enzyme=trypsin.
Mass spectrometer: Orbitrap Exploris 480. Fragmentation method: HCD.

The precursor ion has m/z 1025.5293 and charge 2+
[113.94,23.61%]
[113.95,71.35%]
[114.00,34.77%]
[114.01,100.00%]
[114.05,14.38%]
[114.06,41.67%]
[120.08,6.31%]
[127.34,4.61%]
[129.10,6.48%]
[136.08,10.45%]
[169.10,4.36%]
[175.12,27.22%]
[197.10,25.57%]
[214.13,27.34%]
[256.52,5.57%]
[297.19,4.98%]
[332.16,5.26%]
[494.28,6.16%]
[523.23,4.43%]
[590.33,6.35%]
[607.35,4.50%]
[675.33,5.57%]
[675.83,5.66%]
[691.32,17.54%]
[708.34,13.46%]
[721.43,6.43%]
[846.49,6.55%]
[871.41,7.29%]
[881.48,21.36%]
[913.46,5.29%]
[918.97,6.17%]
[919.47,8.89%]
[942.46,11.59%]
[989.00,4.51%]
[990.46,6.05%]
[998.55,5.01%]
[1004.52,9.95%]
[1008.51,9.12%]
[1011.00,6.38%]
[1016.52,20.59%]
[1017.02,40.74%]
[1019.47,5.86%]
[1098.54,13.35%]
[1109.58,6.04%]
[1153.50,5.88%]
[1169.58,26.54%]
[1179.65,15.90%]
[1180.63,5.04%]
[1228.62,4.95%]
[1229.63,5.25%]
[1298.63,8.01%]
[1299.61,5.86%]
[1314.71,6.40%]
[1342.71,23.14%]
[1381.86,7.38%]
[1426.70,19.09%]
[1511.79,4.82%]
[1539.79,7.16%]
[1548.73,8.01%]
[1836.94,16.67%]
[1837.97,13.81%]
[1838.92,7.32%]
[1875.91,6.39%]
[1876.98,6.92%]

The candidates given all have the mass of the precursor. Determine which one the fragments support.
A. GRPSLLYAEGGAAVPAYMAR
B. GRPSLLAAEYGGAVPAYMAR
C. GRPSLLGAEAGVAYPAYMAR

C, namely GRPSLLGAEAGVAYPAYMAR.

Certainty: 0.99
Marked peaks: 175.12 = y1, 708.34 = y6, 871.41 = y7, 942.46 = y8, 1098.54 = y10, 1169.58 = y11, 1298.63 = y12, 1426.70 = y14, 1539.79 = y15, 1836.94 = y18, 918.97 = y18^2, 214.13 = b2, 881.48 = b9, 1179.65 = b13, 590.33 = b13^2, 1342.71 = b14, 1875.91 = b19, 523.23 = y4-NH3, 691.32 = y6-NH3, 197.10 = b2-NH3, 494.28 = b5-NH3, 607.35 = b6-NH3, 1314.71 = a14, 1016.52 = precursor-H2O^2, 1017.02 = precursor-NH3^2, 169.10 = int PA, 332.16 = int AYP, 136.08 = Imm-Y, 919.47 = y18^2 iso1